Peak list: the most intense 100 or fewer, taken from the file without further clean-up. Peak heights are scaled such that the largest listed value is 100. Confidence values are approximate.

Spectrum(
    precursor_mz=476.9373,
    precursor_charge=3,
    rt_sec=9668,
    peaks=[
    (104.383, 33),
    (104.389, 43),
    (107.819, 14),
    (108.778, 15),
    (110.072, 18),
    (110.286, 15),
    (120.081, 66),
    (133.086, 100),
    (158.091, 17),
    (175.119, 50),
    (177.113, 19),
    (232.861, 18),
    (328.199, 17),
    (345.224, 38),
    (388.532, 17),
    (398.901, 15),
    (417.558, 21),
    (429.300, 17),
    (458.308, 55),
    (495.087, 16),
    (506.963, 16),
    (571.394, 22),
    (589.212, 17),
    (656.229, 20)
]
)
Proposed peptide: EFRPEQAILGLR
Confidence: highly likely, 90%
Next best: none
Mods: none; Elemental formula: C64H105N19O18; Theoretical neutral mass: 1427.7885 Da; Precursor error: +1.1 ppm; Explained intensity: 39%; Bond coverage: 4 of 11; From protein: 3-isopropylmalate dehydrogenase 2 (leuB2, Q7WKH4); Neutral mass: 1427.790 Da; Residues the ladder does not order: E1-A7, G10-L11
Fragment ions: 120.081 is F immonium, 158.091 is y1-NH3, 175.119 is y1, 328.199 is y3-NH3, 345.224 is y3, 458.308 is y4, 571.394 is y5

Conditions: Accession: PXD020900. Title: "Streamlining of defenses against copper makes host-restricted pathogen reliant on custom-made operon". This one is from Bordetella bronchiseptica. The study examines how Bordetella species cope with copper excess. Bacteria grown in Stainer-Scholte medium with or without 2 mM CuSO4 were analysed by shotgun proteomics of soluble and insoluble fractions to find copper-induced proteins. The peptides result from digestion with trypsin. The data come from Q Exactive.